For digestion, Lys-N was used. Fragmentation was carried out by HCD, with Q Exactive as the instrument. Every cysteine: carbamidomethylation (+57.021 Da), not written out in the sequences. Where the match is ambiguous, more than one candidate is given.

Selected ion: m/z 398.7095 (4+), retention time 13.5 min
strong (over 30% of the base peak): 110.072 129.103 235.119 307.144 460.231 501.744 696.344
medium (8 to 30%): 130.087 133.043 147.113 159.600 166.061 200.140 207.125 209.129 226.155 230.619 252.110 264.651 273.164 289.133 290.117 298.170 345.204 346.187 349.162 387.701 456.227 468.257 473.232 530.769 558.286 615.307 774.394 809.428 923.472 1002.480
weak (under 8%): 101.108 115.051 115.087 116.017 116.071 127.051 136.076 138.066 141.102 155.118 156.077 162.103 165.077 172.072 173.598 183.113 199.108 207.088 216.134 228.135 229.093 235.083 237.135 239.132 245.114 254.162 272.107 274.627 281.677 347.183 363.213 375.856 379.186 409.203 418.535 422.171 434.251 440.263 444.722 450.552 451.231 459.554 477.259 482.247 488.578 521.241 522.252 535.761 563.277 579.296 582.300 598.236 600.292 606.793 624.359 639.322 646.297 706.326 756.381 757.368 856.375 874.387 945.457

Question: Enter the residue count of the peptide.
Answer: 14 residues long.

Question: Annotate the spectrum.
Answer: y1 (147.113); y2 (307.144); y3 (422.171); y4 (521.241); y6 (774.394); y6++ (387.701); y7++ (444.722); y8 (945.457); y8++ (473.232); y9 (1002.480); y9++ (501.744); y10++ (558.286); y11++ (615.307); y12+++ (456.227); y13+++ (488.578); b2 (226.155); b3 (363.213); b4 (477.259); b4++ (239.132); y1-H2O (129.103); y1-NH3 (130.087); y2-H2O (289.133); y2-NH3 (290.117); y6-H2O (756.381); y6-NH3 (757.368); y6-NH3++ (379.186); y11-NH3++ (606.793); b2-NH3 (209.129); b3-H2O (345.204); b3-NH3 (346.187); b3-NH3++ (173.598); b4-NH3 (460.231); b4-NH3++ (230.619); a1 (101.108); GG internal (115.051); GN internal (172.072); NI-CO internal (200.140); PH-CO internal (207.125); NI internal (228.135); GGN internal (229.093); PH internal (235.119); HN internal (252.110); PR internal (254.162); PHN internal (349.162); PRVD internal (468.257); H immonium (110.072); C(cam) immonium (133.043)

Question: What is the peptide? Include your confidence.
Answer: KPHNIGGNPRVDCK
Chance of being right: 99%

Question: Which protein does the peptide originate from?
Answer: Heterogeneous nuclear ribonucleoprotein A1 (A0A1I8J503), residues 169 to 182 (shared; other genes: 8).

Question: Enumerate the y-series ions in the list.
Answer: y1, y2, y3, y4, y6, y7, y8, y9, y10, y11, y12 and y13.

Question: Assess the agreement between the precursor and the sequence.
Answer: The theoretical value, m/z 398.7085, yields a relative error of +2.5 ppm.